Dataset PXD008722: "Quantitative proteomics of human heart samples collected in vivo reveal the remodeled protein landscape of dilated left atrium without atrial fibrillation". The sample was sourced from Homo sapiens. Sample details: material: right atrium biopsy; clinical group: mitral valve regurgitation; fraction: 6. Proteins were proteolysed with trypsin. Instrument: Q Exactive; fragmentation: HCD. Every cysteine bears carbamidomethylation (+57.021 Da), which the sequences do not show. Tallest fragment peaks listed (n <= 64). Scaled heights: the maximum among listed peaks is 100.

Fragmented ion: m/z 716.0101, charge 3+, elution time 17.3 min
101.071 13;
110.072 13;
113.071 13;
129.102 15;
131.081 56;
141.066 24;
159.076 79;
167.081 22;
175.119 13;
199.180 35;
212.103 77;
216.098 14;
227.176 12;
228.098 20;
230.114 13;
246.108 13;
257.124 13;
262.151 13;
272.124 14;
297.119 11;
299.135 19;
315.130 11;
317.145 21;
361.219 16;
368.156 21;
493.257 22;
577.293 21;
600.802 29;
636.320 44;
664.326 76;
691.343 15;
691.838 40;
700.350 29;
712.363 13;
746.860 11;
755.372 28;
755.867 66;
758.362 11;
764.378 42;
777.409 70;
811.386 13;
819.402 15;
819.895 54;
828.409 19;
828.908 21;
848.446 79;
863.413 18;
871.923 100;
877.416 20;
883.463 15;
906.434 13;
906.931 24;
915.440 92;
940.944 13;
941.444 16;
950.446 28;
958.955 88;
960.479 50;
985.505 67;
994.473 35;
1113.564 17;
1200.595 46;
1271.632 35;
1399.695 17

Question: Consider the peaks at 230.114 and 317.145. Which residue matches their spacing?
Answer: The residue matching the gap of 87.031 is serine (S), residue mass 87.032.

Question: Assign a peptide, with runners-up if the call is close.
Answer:
1. ASASSSQQQASQHALSSEVSR	0.99

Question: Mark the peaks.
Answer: 101.07 immonium Q | 110.07 immonium H | 131.08 a2 | 141.07 b2-H2O | 159.08 b2 | 175.12 y1 | 212.10 b3-H2O | 216.10 internal-SQ | 228.10 internal-SAS-H2O | 230.11 b3 | 246.11 internal-SAS | 257.12 internal-QQ | 262.15 y2 | 299.14 b4-H2O | 317.15 b4 | 361.22 y3 | 493.26 y9 2+ | 577.29 y5 | 600.80 y11 2+ | 636.32 y12 2+ | 664.33 y6 | 691.34 y13-H2O 2+ | 691.84 y13-NH3 2+ | 700.35 y13 2+ | 755.37 y14-H2O 2+ | 755.87 y14-NH3 2+ | 764.38 y14 2+ | 777.41 y7 | 819.40 y15-H2O 2+ | 819.90 y15-NH3 2+ | 828.41 y15 2+ | 828.91 y15 2+ isotope | 848.45 y8 | 863.41 y16-NH3 2+ | 871.92 y16 2+ | 906.43 y17-H2O 2+ | 906.93 y17-NH3 2+ | 915.44 y17 2+ | 950.45 y18-NH3 2+ | 958.96 y18 2+ | 985.51 y9 | 994.47 y19 2+ | 1113.56 y10 | 1200.60 y11 | 1271.63 y12 | 1399.70 y13

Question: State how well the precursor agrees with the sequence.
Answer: Error +1.8 ppm vs. calculated m/z 716.0088.

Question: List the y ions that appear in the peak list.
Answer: y1, y2, y3, y5, y6, y7, y8, y9, y10, y11, y12, y13, y14, y15, y16, y17, y18 and y19.

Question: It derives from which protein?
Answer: Myomesin-1 (MYOM1, P52179), residues 64 to 84.

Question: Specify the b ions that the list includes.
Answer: b2, b3 and b4.